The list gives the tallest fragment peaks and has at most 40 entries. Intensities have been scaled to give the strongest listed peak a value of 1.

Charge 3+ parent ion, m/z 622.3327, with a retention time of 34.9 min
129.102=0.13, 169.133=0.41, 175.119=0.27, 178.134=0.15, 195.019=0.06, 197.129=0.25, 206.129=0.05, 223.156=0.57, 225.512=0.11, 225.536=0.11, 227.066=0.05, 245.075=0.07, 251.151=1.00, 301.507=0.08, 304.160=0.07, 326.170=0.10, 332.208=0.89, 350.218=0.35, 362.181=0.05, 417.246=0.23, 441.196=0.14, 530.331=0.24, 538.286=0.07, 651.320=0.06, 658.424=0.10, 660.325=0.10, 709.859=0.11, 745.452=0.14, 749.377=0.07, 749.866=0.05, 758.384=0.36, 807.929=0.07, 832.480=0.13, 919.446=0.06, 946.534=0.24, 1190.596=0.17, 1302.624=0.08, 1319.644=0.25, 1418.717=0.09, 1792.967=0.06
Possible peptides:
1. HLVPVEDENSSKLLER: 0.99
Modifications: none
Theoretical neutral mass: 1863.9690 Da
Share of listed intensity explained: 90%
From protein: Dihydrolipoyl dehydrogenase (lpdA, A0ABY6I409)
Organism: Streptomyces peucetius
Order not fixed by the main ion series: H1-L2
Peak annotations: internal VP-CO = 169.133; y1 = 175.119; internal VP = 197.129; a2 = 223.156; internal ED-H2O = 227.066; internal ED = 245.075; b2 = 251.151; y2 = 304.160; internal PVE = 326.170; b3-H2O = 332.208; b3 = 350.218; y3 = 417.246; internal PVED = 441.196; y4 = 530.331; y9^2 = 538.286; y11-H2O^2 = 651.320; y5 = 658.424; y11^2 = 660.325; y12^2 = 709.859; y6 = 745.452; y13-H2O^2 = 749.377; y13-NH3^2 = 749.866; y13^2 = 758.384; y14^2 = 807.929; y7 = 832.480; b8 = 919.446; y8 = 946.534; y10 = 1190.596; y11-NH3 = 1302.624; y11 = 1319.644; y12 = 1418.717

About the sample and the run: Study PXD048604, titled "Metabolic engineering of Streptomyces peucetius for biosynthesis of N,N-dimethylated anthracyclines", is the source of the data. The biological source of the sample is Streptomyces peucetius subsp. caesius. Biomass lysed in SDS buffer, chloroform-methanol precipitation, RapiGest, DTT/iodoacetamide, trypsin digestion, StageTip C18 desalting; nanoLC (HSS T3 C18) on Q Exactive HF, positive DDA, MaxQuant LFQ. The digestion used trypsin. How were the spectra acquired? On Q Exactive HF, using HCD.